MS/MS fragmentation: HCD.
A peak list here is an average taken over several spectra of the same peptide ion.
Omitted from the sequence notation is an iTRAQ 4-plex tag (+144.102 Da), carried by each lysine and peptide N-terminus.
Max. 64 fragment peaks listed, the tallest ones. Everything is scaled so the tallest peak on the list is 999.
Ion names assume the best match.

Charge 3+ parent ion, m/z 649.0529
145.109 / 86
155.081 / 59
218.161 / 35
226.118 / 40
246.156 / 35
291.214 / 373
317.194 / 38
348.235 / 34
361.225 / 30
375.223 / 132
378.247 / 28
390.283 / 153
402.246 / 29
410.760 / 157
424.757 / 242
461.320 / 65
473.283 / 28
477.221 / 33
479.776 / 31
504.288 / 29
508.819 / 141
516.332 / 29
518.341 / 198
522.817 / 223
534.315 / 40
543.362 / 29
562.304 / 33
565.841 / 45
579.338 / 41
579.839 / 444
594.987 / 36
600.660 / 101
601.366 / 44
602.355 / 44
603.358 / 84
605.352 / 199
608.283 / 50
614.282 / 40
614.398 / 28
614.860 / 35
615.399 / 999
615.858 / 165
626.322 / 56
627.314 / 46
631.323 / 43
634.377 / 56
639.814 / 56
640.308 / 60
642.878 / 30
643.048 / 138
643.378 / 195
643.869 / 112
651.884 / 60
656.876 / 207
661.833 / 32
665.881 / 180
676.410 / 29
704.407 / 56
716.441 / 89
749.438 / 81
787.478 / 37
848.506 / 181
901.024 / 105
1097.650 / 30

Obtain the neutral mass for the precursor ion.
(m/z − 1.00728) × 3 = 1944.137 Da.

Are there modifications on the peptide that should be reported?
The answer is no.

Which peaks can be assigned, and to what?
y1 +K = 291.214; y2 +V = 390.283; y3 +A = 461.320; y4 +G = 518.341; y5 +P = 615.399; y6 +T = 716.441; y7 +A = 787.478; y10 +PVN = 1097.650; b1 +T = 246.156; b5 = 749.438; b5²⁺ = 375.223; b6 +V = 848.506; b6²⁺ = 424.757; b7²⁺ +P = 473.283; b8²⁺ +V = 522.817; b9²⁺ +N = 579.839; b11²⁺ +AT = 665.881; b11-H2O²⁺ = 656.876; a1 = 218.161; prec-H2O³⁺ = 643.048; prec-NH3³⁺ = 643.378; int(PG) = 155.081; int(PGA) = 226.118; int(SSGK) = 504.288; int(SGKV) = 516.332; tag ion = 145.109

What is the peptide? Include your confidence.
TSSGKVPVNATPGAVK
Estimated probability: 99%
Close rivals: n/a